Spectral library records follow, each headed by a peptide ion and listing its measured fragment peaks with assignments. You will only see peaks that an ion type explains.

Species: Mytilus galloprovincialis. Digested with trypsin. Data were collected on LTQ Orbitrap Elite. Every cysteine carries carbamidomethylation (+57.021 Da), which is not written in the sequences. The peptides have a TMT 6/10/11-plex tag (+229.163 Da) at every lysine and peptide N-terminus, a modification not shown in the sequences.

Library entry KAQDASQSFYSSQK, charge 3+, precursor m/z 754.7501
101.071(86) (imm. Q)
120.081(236) (imm. F)
136.076(231) (imm. Y)
230.170(1000) (whole tag)
376.276(319) (y1)
393.766(61) (b3^2+)
504.336(110) (y2)
585.339(74) (b7-H2O^2+)
587.427(118) (b1)
591.367(373) (y3)
628.859(136) (b8-H2O^2+)
629.350(67) (b8-NH3^2+)
678.399(644) (y4)
786.520(89) (b3)
841.461(418) (y5)
901.550(996) (b4)
972.591(385) (b5)
988.524(85) (y6)
1031.621(69) (a6)
1059.616(288) (b6)
1075.562(216) (y7)
1159.684(182) (a7)
1187.678(301) (b7)
1274.710(283) (b8)
Confidence: very strong

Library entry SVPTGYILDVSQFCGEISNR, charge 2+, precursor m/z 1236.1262
136.076(48) (imm. Y)
175.119(147) (y1)
230.170(425) (whole tag)
238.119(70) (int. PTG-H2O)
256.129(100) (int. PTG)
272.136(69) (y2-NH3)
289.162(42) (y2)
289.207(357) (a1)
317.202(1000) (b1)
322.140(49) (int. TGY)
347.102(64) (int. CGE)
388.275(443) (a2)
416.270(386) (b2)
419.192(61) (int. PTGY)
489.278(105) (y4)
532.276(105) (int. PTGYI)
614.368(64) (b4)
671.392(144) (b5)
675.341(121) (y6)
806.457(85) (a6)
834.453(110) (b6)
1296.599(476) (y11)
1524.699(91) (y13)
Confidence: very strong